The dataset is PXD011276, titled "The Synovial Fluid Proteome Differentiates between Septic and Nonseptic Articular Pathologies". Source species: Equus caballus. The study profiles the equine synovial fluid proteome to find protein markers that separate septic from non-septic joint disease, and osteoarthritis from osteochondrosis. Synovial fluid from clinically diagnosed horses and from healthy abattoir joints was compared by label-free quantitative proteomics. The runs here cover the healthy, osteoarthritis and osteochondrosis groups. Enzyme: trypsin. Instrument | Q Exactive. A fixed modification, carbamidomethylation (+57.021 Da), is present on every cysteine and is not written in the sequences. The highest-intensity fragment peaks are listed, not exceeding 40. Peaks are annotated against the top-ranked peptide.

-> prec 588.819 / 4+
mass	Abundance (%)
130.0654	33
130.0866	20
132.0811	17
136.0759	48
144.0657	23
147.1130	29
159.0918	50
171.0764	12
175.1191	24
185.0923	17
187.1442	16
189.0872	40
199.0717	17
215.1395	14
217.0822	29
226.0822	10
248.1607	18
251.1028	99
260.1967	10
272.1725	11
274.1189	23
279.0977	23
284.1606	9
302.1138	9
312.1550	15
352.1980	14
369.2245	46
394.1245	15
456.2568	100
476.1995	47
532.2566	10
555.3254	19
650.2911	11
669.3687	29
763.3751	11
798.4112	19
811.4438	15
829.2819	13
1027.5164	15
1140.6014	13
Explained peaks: 175.1191: y1 +R, 272.1725: y2 +P, 369.2245: y3 +P, 456.2568: y4 +S, 555.3254: y5 +V, 669.3687: y6 +N, 798.4112: y7 +E, 217.0822: b2 +DT, 1027.5164: b10, 1140.6014: b11 +I, 352.1980: y3-NH3, 199.0717: b2-H2O, 312.1550: b3-H2O, 189.0872: a2, 284.1606: VSP internal
Suggested sequence: DTLTSRPAQGIVTTLENVSPPR
Conf.: probable, 90%
Elemental formula: C100H170N30O35
Monoisotopic mass: 2351.2445 Da
Share of listed intensity explained: 40%
Cleavages seen: 10 of 21
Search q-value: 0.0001
Taxon: Equus caballus
Residues the ladder does not order: D1-T2, L3-G10, V12-L15